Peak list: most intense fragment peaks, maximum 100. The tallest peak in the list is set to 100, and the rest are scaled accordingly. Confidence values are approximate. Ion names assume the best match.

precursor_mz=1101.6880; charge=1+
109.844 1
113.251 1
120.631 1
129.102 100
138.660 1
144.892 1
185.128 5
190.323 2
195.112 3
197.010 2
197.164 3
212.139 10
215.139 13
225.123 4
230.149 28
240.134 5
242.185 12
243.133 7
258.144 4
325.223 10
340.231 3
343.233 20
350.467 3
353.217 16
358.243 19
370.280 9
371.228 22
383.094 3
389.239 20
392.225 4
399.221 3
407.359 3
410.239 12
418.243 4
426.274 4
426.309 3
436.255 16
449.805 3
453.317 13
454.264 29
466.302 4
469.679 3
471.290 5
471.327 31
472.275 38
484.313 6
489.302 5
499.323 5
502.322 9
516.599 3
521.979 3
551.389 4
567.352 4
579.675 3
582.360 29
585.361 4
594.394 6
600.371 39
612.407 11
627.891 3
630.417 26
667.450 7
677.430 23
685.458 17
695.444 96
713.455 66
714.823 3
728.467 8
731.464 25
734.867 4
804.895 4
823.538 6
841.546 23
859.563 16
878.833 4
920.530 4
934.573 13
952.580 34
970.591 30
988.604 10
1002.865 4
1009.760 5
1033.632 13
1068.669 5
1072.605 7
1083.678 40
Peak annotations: 212.139: int KT-H2O; 215.139: a2+; 230.149: int KT; 240.134: int KE-H2O; 242.185: int IK; 243.133: b2+; 258.144: int KE; 340.231: int KTK-H2O; 343.233: a3+; 358.243: int KTK; 370.280: int KIK; 371.228: b3+; 389.239: y3+; 454.264: b4-H2O+; 471.327: int IKTK; 472.275: b4+; 484.313: y4-H2O+; 499.323: int KIKE; 502.322: y4+; 582.360: b5-H2O+; 600.371: b5+; 612.407: y5-H2O+; 630.417: y5+; 685.458: a6+; 695.444: b6-H2O+; 713.455: b6+; 731.464: y6+; 823.538: b7-H2O+; 841.546: b7+; 859.563: y7+; 952.580: b8-H2O+; 970.591: b8+; 1083.678: prec-H2O+
Candidates, best first: {"EIKTKIKEL": "99%"}
Modified residues: none | Molecular formula: C50H92N12O15 | Monoisotopic mass: 1100.6805 Da | Precursor error: +0.2 ppm | Backbone bonds with an ion: 7 of 8 | Source protein: Heat shock protein 105 kDa (HSPH1, Q92598) | Order not fixed by the main ion series: E1-I2

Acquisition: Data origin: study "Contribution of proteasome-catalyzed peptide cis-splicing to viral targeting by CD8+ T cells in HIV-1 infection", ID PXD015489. organism=Homo sapiens. Sample conditions: strain: C8166; material: T cell line cells; treatment: uninfected; extract: HLA class I-bound peptides (W6/32 immunoprecipitation). The samples were not digested with a protease. The instrument in this experiment was Orbitrap Fusion Lumos.